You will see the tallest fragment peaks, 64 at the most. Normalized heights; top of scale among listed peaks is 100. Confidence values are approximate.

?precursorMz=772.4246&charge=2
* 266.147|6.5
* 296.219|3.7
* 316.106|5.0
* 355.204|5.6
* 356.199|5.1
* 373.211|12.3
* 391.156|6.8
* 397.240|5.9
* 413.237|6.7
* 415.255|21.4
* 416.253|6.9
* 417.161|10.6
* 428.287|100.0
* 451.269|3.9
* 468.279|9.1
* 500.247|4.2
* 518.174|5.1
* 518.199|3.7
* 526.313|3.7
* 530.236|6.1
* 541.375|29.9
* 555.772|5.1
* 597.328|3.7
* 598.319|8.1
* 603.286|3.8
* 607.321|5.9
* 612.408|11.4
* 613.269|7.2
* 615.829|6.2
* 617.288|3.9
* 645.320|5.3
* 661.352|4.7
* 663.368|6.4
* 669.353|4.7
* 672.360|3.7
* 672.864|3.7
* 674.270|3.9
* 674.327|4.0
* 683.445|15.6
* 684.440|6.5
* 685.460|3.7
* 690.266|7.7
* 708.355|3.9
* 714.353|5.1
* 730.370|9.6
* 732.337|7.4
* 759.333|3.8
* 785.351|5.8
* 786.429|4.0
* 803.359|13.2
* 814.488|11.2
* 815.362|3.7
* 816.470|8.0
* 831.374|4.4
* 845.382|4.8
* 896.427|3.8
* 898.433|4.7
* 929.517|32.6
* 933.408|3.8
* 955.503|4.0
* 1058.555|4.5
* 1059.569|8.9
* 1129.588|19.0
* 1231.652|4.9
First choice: TVITAEDMAALPALK (confidence 0.99)
Bond coverage: 10 of 14; Observed mass: 1542.835 Da; Order not shown by the fragments: T1-V2, P12-K15
What each peak is: 397.24 [b4-H2O] | 415.26 [b4] | 417.16 [int. TAED] | 428.29 [y4] | 468.28 [b5-H2O] | 541.38 [y5] | 597.33 [b6-H2O] | 607.32 [y12-NH3++] | 612.41 [y6] | 615.83 [y12++] | 663.37 [y13-H2O++] | 672.36 [y13++] | 672.86 [y13++ M+1] | 683.45 [y7] | 730.37 [b7] | 814.49 [y8] | 929.52 [y9] | 1058.56 [y10] | 1129.59 [y11]

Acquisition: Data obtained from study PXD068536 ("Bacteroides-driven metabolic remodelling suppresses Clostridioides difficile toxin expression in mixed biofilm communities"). Sample: Phocaeicola dorei CL02T00C15. Recorded for this sample: strain: CL02T00C15; medium: SAB+ broth. The enzyme used for digestion was trypsin. These spectra were measured on timsTOF Pro.